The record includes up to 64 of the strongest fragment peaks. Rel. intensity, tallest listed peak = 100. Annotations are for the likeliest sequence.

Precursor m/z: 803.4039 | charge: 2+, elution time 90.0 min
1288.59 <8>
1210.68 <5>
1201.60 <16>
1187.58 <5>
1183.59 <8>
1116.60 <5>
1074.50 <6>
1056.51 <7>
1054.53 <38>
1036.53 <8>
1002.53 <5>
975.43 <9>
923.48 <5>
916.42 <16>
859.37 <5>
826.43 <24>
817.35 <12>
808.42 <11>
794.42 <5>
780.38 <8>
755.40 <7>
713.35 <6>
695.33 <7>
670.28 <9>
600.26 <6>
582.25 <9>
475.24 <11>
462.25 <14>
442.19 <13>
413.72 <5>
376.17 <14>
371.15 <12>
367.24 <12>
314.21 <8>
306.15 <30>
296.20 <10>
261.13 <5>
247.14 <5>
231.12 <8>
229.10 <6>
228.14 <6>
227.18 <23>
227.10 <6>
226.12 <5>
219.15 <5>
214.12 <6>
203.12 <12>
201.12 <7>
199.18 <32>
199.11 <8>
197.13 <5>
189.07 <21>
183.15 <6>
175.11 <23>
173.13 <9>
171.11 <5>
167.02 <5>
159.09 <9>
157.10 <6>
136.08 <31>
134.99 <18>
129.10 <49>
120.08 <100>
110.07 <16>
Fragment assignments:
m/z 175.11: y(2) +GV
m/z 306.15: y(3) +M
m/z 780.38: y(7)
m/z 227.18: b(2) +II
m/z 314.21: b(3) +S
m/z 755.40: b(8)
m/z 826.43: b(9) +A
m/z 923.48: b(10) +P
m/z 1054.53: b(11) +M
m/z 1201.60: b(12) +F
m/z 157.10: y(2)-H2O
m/z 296.20: b(3)-H2O
m/z 367.24: b(4)-H2O
m/z 808.42: b(9)-H2O
m/z 1183.59: b(12)-H2O
m/z 199.18: a(2)
m/z 173.13: internal-IS-CO
m/z 189.07: internal-MG
m/z 201.12: internal-IS
m/z 203.12: internal-VM-CO
m/z 219.15: internal-FV-CO
m/z 229.10: internal-PM
m/z 231.12: internal-VM
m/z 247.14: internal-FV
m/z 371.15: internal-PSAD
m/z 376.17: internal-PMF
m/z 442.19: internal-PSADA
m/z 475.24: internal-PMFV
m/z 120.08: imm(F)
Best match: IISAPSADAPMFVMGV, 99%
Precursor mass error: -0.6 ppm; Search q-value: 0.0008; Protein: Glyceraldehyde-3-phosphate dehydrogenase (GAPDH, P04406); Protein positions: 120-135; Species: Homo sapiens; Neutral mass: 1604.793 Da; Order taken from the database: A4-D8, G15-V16

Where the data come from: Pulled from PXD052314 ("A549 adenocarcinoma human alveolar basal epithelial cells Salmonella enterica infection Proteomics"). The study covers Escherichia coli and Homo sapiens. A549 cells infected with Salmonella enterica; MAPP proteasome-peptide isolation, proteasome pull-down and whole-cell extract; trypsin digestion for shotgun; label-free LC-MS/MS on Orbitrap Exploris 480. Sample details: strain: A549; material: cells. The workflow contained no protease digestion step. The mass spectrometer used was Orbitrap Exploris 480, with HCD as the fragmentation method.